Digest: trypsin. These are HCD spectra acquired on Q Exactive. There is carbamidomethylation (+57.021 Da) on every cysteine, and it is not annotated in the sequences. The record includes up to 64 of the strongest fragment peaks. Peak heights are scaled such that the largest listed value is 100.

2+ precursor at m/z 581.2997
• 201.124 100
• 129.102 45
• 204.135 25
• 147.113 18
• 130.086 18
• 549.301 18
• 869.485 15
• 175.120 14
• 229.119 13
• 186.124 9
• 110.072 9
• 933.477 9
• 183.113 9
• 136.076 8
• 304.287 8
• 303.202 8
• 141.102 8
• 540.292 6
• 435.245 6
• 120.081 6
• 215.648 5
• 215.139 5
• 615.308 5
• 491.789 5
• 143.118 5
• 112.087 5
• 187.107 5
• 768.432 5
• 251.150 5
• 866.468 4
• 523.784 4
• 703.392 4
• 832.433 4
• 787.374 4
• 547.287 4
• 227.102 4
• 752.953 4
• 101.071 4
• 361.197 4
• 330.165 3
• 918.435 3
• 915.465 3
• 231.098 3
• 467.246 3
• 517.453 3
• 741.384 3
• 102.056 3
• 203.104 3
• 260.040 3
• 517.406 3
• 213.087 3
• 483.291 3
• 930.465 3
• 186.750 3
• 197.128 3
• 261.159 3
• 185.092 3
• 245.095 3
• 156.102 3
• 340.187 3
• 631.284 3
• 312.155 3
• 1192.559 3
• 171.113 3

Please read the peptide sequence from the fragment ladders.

With a charge of 2+, the precursor at m/z 581.2997 amounts to 1160.585 Da as a neutral molecule.

y ladder, starting at 19.018 for water plus a proton, read from the C-terminus:
y1 147.113: +128.095 = K
y2 204.135: +57.022 = G
y3 303.202: +99.067 = V
y5 547.287: +244.085 = tentatively D + E, or M(+15.99) + P, order unknown
y6 703.392: +156.105 = R
y7 832.433: +129.041 = E
y8 933.477: +101.044 = T
Remaining mass between the last y ion and MH+: 228.12 = tentatively D + L/I, or E + V, order unknown

b-ion series, N-terminus onward, starting at 1.007 (a proton):
b2 229.119: +228.112 = tentatively D + L/I, or E + V, or M + P, order unknown
b3 330.165: +101.046 = T
b5 615.308: +285.143 = tentatively E + R, or V + W, order unknown

Partial sequence: <228.112>TER<244.085>VGK.

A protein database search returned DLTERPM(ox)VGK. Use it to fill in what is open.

- DL: calculated 228.111, observed 228.112
- PM(ox): calculated 244.088, observed 244.085
The peptide's calculated mass is 1160.586 Da.

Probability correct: 99%
Peak identities: a2 (201.124); y1-H2O (129.102); y2 (204.135); y1 (147.113); y1-NH3 (130.086); prec-CH4SO^2 (549.301); y8-CH4SO (869.485); b2 (229.119); y2-H2O (186.124); y8 (933.477); y3 (303.202); y8-CH4SO^2 (435.245); int LT (215.139); b5 (615.308); y9-CH4SO^2 (491.789); imm. R-NH3 (112.087); y2-NH3 (187.107); y7-CH4SO (768.432); y9^2 (523.784); y6 (703.392); y7 (832.433); y5 (547.287); b3 (330.165); y8-H2O (915.465); int TE (231.098); y8^2 (467.246); imm. E (102.056); int TE-CO (203.104); int TE-H2O (213.087); y5-CH4SO (483.291); int LT-H2O (197.128); int PM(ox) (245.095); b3-H2O (312.155)